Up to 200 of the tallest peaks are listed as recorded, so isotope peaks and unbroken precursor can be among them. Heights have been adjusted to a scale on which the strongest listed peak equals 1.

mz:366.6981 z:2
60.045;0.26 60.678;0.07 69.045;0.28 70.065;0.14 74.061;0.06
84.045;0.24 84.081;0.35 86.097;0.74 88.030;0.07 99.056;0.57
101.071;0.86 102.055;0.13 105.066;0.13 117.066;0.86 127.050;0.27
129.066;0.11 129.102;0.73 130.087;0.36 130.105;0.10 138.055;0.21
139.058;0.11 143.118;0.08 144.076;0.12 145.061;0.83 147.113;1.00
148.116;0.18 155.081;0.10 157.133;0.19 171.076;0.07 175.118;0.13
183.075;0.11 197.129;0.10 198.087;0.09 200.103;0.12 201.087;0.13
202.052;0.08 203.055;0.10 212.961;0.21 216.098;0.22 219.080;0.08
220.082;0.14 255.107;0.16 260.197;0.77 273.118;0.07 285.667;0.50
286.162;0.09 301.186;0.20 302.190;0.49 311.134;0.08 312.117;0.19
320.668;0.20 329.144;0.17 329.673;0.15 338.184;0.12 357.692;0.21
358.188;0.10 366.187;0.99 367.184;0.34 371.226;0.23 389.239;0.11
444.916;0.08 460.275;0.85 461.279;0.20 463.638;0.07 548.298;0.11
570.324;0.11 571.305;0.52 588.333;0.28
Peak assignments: 60.045 is immonium S, 84.045 is immonium E-H2O, 84.081 is immonium K-NH3, 86.097 is immonium L/I, 101.071 is immonium Q, 102.055 is immonium E, 117.066 is a2+, 127.050 is b2-H2O+, 129.102 is y1-H2O+, 130.087 is y1-NH3+, 130.105 is y1-H2O+ isotope, 145.061 is b2+, 147.113 is y1+, 148.116 is y1+ isotope, 183.075 is int AE-H2O, 198.087 is int SQ-H2O, 200.103 is int QA, 201.087 is int AE, 216.098 is int SQ, 255.107 is b3-H2O+, 260.197 is y2+, 273.118 is b3+, 285.667 is y5-H2O++, 286.162 is y5-NH3++, 311.134 is int QAE-H2O, 329.144 is int QAE, 329.673 is y6-NH3++, 338.184 is y6++, 357.692 is precursor-H2O++, 358.188 is precursor-NH3++, 371.226 is y3-H2O+, 389.239 is y3+, 460.275 is y4+, 461.279 is y4+ isotope, 570.324 is y5-H2O+, 571.305 is y5-NH3+, 588.333 is y5+
Sequence: GSQAELK
Estimated probability: 0.99
PTMs: none; Calculated monoisotopic mass: 731.3814 Da; Cleavages seen: 6 of 6; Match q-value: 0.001; Protein's organism: Bos taurus

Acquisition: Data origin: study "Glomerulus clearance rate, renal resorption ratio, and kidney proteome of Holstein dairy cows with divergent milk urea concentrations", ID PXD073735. Source species: Bos taurus. Conditions of this sample: strain: German Holstein; material: kidney cortex and medulla; medium: total mixed ration, 15% crude protein. The peptides result from digestion with trypsin. Acquisition instrument: Q Exactive HF.